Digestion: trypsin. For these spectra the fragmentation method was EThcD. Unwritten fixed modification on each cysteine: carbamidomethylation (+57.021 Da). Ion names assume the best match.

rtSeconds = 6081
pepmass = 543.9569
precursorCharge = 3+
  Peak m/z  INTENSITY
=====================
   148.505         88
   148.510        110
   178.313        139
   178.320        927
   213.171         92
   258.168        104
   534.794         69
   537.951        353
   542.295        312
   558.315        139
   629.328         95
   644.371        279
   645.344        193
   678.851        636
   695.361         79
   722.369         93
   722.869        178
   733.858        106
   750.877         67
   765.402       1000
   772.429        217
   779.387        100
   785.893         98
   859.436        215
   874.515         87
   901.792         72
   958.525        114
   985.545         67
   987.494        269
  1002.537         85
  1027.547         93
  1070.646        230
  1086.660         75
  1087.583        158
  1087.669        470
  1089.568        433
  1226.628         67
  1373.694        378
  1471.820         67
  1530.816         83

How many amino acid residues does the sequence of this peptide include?
Its length is 14 residues.

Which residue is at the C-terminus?
Valine, i.e. V.

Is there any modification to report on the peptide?
Negative.

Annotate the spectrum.
258.168 [z2] | 537.951 [prec-H2O+++] | 542.295 [z4] | 558.315 [y4] | 629.328 [z5] | 644.371 [c6] | 645.344 [y5] | 722.369 [z12++] | 750.877 [z13++] | 765.402 [c13++] | 772.429 [c7] | 859.436 [z7] | 987.494 [z8] | 1002.537 [c9] | 1089.568 [c10] | 1226.628 [c11] | 1373.694 [c12]

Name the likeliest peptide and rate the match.
LGSQLQQMVSHFRV
Confidence: firm, 99%

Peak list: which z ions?
z2, z4, z5, z7, z8, z12 and z13.